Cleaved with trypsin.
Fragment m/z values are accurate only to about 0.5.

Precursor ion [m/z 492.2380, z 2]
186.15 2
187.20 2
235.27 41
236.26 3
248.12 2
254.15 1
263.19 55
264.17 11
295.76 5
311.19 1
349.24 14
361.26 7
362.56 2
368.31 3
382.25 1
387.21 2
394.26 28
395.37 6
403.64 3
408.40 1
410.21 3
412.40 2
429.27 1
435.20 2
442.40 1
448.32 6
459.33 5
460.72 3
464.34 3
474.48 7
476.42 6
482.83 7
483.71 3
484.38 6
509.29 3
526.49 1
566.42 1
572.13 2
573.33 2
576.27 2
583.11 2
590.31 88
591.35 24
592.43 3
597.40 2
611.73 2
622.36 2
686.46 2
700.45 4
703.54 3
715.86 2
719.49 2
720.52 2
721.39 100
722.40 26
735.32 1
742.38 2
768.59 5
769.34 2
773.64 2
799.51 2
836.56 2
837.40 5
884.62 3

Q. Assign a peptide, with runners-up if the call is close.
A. VYMPMTNK
Reliability: 90%
Other contenders: none

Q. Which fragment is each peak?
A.
235.27: a2
263.19: b2
295.76: y5 2+
361.26: y6 2+
394.26: b3
395.37: b3 13C
573.33: y5-NH3
590.31: y5
591.35: y5 13C
622.36: b5
721.39: y6
722.40: y6 13C
837.40: b7